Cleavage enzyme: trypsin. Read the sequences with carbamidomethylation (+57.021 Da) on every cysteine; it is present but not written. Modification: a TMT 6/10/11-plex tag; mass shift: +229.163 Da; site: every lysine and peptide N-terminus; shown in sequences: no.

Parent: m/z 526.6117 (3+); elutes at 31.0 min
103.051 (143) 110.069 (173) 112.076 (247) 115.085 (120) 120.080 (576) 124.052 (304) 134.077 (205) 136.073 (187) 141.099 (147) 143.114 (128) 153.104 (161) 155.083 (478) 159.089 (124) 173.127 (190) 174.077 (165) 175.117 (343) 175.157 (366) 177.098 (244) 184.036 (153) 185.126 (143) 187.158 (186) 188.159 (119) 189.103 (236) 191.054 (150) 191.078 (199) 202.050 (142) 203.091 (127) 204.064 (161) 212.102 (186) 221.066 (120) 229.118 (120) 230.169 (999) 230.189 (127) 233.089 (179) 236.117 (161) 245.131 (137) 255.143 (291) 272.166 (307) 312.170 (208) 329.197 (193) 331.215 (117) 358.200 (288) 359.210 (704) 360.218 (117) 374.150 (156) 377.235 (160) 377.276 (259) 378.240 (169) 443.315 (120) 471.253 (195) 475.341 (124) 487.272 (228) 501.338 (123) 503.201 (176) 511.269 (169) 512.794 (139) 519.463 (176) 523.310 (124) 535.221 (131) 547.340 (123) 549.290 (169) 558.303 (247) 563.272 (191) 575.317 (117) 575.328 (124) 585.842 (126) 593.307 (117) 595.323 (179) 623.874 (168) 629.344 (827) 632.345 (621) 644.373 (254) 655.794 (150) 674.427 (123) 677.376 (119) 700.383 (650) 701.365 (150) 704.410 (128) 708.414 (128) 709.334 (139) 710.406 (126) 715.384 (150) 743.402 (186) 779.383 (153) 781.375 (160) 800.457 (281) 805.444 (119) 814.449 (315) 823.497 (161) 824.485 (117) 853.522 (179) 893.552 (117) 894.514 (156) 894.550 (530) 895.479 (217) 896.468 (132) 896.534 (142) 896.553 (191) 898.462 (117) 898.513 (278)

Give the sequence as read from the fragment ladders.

The neutral mass calculated from the precursor m/z 526.6117 and charge 3+ is 1576.813 Da.

y ladder, read from the C-terminal end, beginning with water plus a proton (19.018):
y1 175.117: +156.099 = R
y3 329.197: +154.080 = possibly G + P
y5 575.328: +246.131 = possibly F + V
y6 632.345: +57.017 = G
y7 779.383: +147.038 = M(+15.99)
Delta (MH+ - last y): 798.44 = residues not identified by this step

b series, N-terminal end first, starting from the mass of a proton (1.007):
b1 359.210: +358.203 = E with the terminal +229.16
b2 487.272: +128.062 = Q
b3 558.303: +71.031 = A
b4 629.344: +71.041 = A
b5 700.383: +71.039 = A

Between the cleavages of b 700.383 and y 779.383, by the precursor mass: 99.06 = V

Reading, N- to C-terminus: EQAAAVM(ox)G[246.131][154.080]R (unresolved stretches are given as masses).

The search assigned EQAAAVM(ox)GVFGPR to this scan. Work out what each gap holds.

246.131 Da is VF, whose residues add up to 246.137.
154.080 Da is GP, whose residues add up to 154.074.
The whole peptide comes to 1576.823 Da, against 1576.813 measured.

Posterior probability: 99%
What each peak is: imm(F) 120.080, y(1) 175.117, tag ion 230.169, y(2)-NH3 255.143, y(3)-NH3 312.170, y(3) 329.197, a(1) 331.215, b(1) 359.210, b(2) 487.272, b(3) 558.303, y(5) 575.328, b(4) 629.344, y(6) 632.345, b(5) 700.383, y(7)-CH4SO 715.384, y(7) 779.383, y(8)-CH4SO 814.449